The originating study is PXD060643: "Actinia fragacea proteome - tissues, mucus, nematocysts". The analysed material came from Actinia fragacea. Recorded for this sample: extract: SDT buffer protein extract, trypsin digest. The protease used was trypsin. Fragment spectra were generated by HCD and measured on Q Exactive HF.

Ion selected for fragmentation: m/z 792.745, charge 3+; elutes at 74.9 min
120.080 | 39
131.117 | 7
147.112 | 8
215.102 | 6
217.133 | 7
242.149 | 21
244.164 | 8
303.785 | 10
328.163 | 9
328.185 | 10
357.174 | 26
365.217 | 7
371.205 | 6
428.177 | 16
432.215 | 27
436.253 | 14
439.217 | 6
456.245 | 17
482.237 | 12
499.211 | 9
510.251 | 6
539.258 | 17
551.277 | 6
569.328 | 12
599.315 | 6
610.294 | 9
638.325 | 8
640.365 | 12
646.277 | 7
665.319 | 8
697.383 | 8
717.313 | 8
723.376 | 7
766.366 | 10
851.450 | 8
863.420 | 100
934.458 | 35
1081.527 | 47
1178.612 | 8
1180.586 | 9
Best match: LQDVLAGPGPFTVFAPTNN(deam)AFAK
Est. probability: 95%
Chemical formula: C111H166N26O32 | Matched intensity: 81% | Bond coverage: 17 of 22 | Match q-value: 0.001 | Protein: LOW QUALITY PROTEIN: transforming growth factor-beta-induced protein ig-h3-like (LOC116308386, A0A6P8JA81) | Location: 192-214
What each peak is:
mz,ion
147.112,y(1)
365.217,y(3)
436.253,y(4)
551.277,y(5)
665.319,y(6)
766.366,y(7)
863.420,y(8)
432.215,y(8)^2
934.458,y(9)
1081.527,y(10)
1180.586,y(11)
242.149,b(2)
357.174,b(3)
456.245,b(4)
569.328,b(5)
640.365,b(6)
697.383,b(7)
851.450,b(9)
439.217,b(4)-NH3
1178.612,b(12)-H2O
215.102,internal-DV
328.185,internal-DVL
428.177,internal-PTNN(deam)
499.211,internal-PTNN(deam)A
599.315,internal-PGPFTV
646.277,internal-PTNN(deam)AF
120.080,immonium F